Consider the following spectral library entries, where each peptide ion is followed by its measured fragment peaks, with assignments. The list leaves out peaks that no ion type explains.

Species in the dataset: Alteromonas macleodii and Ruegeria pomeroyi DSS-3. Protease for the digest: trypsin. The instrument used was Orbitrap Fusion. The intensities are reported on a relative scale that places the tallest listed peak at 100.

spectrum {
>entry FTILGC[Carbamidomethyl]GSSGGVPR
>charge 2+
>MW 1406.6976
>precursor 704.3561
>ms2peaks
1) mz:933.419 ab:100 y10
2) mz:344.196 ab:49 b3-H2O
3) mz:1046.503 ab:46 y11
4) mz:231.113 ab:36 b2-H2O
5) mz:249.123 ab:25 b2
6) mz:876.396 ab:25 y9
7) mz:272.171 ab:25 y2
8) mz:716.367 ab:23 y8
9) mz:175.119 ab:16 y1
10) mz:221.128 ab:14 a2
11) mz:215.139 ab:12 internal TI
12) mz:1159.587 ab:12 y12
13) mz:199.180 ab:11 internal IL-CO
14) mz:572.316 ab:10 y6
15) mz:187.144 ab:9 internal TI-CO
16) mz:255.145 ab:9 y2-NH3
17) mz:659.349 ab:9 y7
18) mz:362.207 ab:8 b3
19) mz:485.281 ab:6 y5
20) mz:158.092 ab:5 y1-NH3
21) mz:197.128 ab:5 internal VP
22) mz:169.133 ab:4 internal VP-CO
23) mz:227.175 ab:4 internal IL
24) mz:171.112 ab:3 internal LG
25) mz:328.222 ab:2 internal TIL
}
ID confidence: secure

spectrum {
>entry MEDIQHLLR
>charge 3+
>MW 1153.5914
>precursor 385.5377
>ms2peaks
1) mz:538.345 ab:100 y4
2) mz:401.287 ab:74 y3
3) mz:175.119 ab:65 y1
4) mz:201.123 ab:56 internal DI-CO
5) mz:666.403 ab:54 y5
6) mz:288.203 ab:50 y2
7) mz:649.381 ab:31 y5-NH3
8) mz:325.192 ab:30 y5-NH3²⁺
9) mz:245.076 ab:27 internal ED
10) mz:503.273 ab:25 y8-H2O²⁺
11) mz:233.095 ab:24 a2
12) mz:269.676 ab:21 y4²⁺
13) mz:227.066 ab:15 internal ED-H2O
14) mz:390.248 ab:14 y6²⁺
15) mz:779.490 ab:14 y6
16) mz:447.762 ab:13 y7²⁺
17) mz:158.091 ab:10 y1-NH3
18) mz:251.150 ab:7 internal HL
19) mz:242.149 ab:6 internal IQ
20) mz:229.119 ab:6 internal DI
21) mz:512.280 ab:6 y8²⁺
22) mz:217.082 ab:6 internal ED-CO
23) mz:261.090 ab:5 b2
24) mz:223.154 ab:5 internal HL-CO
25) mz:376.114 ab:4 b3
26) mz:266.123 ab:4 internal QH
27) mz:521.317 ab:4 y4-NH3
28) mz:379.209 ab:4 internal IQH
29) mz:333.706 ab:3 y5²⁺
30) mz:271.177 ab:3 y2-NH3
}
ID confidence: secure

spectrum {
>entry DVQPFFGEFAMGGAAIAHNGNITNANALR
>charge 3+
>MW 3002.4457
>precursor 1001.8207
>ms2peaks
1) mz:187.108 ab:100 a2
2) mz:215.102 ab:55 b2
3) mz:1365.705 ab:51 y13
4) mz:217.133 ab:46 internal PF-CO
5) mz:1331.160 ab:45 y26²⁺
6) mz:245.128 ab:44 internal PF
7) mz:1043.547 ab:40 y10
8) mz:1294.659 ab:39 y12
9) mz:1157.606 ab:39 y11
10) mz:1209.096 ab:28 y24²⁺
11) mz:1135.559 ab:26 y23²⁺
12) mz:343.162 ab:25 b3
13) mz:1734.899 ab:23 y18
14) mz:867.952 ab:21 y18²⁺
15) mz:175.118 ab:21 y1
16) mz:1042.527 ab:20 y21²⁺
17) mz:759.409 ab:20 y7
18) mz:578.258 ab:20 internal PFFGE
19) mz:968.993 ab:20 y20²⁺
20) mz:933.473 ab:19 y19²⁺
21) mz:334.139 ab:17 internal FGE
22) mz:392.197 ab:15 internal PFF
23) mz:1478.771 ab:15 y14
24) mz:1322.642 ab:15 y26-NH3²⁺
25) mz:1866.941 ab:12 y19 iso1
26) mz:872.486 ab:10 y8
27) mz:647.833 ab:10 y12²⁺
28) mz:1865.938 ab:9 y19
29) mz:887.767 ab:9 y26³⁺
30) mz:658.363 ab:7 y6
31) mz:544.321 ab:7 y5
32) mz:683.857 ab:6 y13²⁺ iso1
33) mz:725.327 ab:6 internal PFFGEF
34) mz:1107.041 ab:6 y22²⁺
35) mz:228.134 ab:4 internal VQ
36) mz:683.349 ab:4 y13²⁺
37) mz:440.214 ab:4 b4
38) mz:1140.575 ab:4 y11-NH3
39) mz:257.124 ab:4 internal ANA
40) mz:775.415 ab:4 y15²⁺
}
ID confidence: secure